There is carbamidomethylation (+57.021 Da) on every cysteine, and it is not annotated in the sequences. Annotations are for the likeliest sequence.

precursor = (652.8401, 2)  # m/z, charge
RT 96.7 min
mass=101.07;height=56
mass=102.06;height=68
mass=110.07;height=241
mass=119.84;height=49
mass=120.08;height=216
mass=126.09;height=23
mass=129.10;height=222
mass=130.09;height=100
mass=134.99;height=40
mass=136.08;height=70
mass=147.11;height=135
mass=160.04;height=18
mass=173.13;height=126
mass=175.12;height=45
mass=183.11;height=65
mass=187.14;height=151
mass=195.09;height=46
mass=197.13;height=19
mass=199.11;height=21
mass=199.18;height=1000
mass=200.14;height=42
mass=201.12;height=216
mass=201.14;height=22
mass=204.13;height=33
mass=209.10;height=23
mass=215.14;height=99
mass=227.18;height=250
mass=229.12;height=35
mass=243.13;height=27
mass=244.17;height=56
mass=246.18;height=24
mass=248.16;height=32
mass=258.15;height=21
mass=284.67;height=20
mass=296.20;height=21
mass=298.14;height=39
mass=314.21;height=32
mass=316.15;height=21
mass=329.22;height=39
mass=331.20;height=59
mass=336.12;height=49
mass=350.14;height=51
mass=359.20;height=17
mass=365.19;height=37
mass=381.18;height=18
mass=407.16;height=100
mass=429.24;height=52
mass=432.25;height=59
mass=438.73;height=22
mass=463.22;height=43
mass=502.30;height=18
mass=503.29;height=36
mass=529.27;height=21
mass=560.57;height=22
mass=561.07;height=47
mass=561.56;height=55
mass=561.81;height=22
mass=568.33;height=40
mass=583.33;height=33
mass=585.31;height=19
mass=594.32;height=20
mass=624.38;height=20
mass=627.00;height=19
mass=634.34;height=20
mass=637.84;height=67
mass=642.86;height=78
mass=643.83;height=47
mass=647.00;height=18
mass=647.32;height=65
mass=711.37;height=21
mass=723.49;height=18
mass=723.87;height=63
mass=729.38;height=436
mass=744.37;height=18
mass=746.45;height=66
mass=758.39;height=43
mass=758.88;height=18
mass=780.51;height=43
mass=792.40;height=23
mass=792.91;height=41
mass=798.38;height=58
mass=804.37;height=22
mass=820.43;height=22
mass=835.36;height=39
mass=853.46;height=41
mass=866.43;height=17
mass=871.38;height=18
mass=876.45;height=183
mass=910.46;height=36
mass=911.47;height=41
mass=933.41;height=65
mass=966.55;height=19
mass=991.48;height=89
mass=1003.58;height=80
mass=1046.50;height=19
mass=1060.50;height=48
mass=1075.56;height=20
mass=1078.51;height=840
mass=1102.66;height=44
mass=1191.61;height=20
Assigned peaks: 199.18 (a2) | 1078.51 (y10) | 729.38 (y7) | 227.18 (b2) | 129.10 (y1-H2O) | 120.08 (imm F) | 201.12 (int IS) | 876.45 (y8) | 147.11 (y1) | 173.13 (int IS-CO) | 130.09 (y1-NH3) | 991.48 (y9) | 102.06 (imm E) | 183.11 (int IS-H2O) | 432.25 (y4) | 331.20 (y3) | 244.17 (y2) | 429.24 (b4) | 350.14 (int SDF) | 1060.50 (y10-H2O) | 643.83 (precursor-H2O(2+)) | 463.22 (int ISDF) | 298.14 (int PEA) | 365.19 (y7(2+)) | 503.29 (y5) | 314.21 (b3) | 438.73 (y8(2+)) | 711.37 (y7-H2O) | 316.15 (int ISD) | 296.20 (b3-H2O) | 1191.61 (y11)
Shortlist:
1) LISDFPEATSPK | 99%
Modified residues: none
Explained intensity: 62%
Backbone bonds with an ion: 10 of 11

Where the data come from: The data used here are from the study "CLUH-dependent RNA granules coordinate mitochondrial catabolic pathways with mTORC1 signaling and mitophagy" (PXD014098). Source species: Mus musculus. The sample: material: primary hepatocytes; genotype: liver-specific Cluh knockout. Digestion enzyme: trypsin. The instrument was Q Exactive, and the fragmentation method was HCD.